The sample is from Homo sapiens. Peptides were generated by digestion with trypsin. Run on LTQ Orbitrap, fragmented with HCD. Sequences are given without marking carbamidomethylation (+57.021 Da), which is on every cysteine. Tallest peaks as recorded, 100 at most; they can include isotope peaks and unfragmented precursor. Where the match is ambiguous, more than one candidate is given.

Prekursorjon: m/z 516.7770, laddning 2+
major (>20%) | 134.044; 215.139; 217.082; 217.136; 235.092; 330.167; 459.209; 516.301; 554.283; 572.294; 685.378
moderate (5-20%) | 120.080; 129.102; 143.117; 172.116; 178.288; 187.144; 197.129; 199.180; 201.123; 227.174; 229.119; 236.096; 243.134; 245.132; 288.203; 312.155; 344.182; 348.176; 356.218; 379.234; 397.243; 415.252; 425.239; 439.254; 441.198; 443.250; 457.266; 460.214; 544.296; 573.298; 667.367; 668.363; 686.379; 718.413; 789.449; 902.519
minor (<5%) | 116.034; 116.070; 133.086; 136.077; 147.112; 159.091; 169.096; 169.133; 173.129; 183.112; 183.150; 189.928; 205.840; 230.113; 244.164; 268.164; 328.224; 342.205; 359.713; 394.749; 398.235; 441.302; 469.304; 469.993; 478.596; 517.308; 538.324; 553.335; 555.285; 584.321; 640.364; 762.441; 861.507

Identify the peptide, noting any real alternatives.
IDTIEIITD (99%)

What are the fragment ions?
- y1-H2O, 116.034
- y1, 134.044
- int. TI-CO, 187.144
- int. TI-H2O, 197.129
- int. II-CO, 199.180
- a2, 201.123
- int. TI, 215.139
- y2-H2O, 217.082
- int. II, 227.174
- b2, 229.119
- y2, 235.092
- y2 13C, 236.096
- int. IE, 243.134
- b3-H2O, 312.155
- int. IIT, 328.224
- b3, 330.167
- int. TIE, 344.182
- y3, 348.176
- int. IEI, 356.218
- b4-H2O, 425.239
- b4, 443.250
- int. TIEI, 457.266
- int. DTIE, 459.209
- int. DTIE 13C, 460.214
- int. IEII, 469.304
- a5, 544.296
- b5-H2O, 554.283
- b5-H2O 13C, 555.285
- b5, 572.294
- b5 13C, 573.298
- b6-H2O, 667.367
- b6, 685.378
- b6 13C, 686.379

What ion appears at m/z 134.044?
Peak at m/z 134.044, assigned y1: the last residue (D), charge 1+.

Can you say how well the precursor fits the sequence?
Theoretical m/z = 516.7766, thus error = +0.8 ppm.

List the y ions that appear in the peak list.
y1, y2 and y3.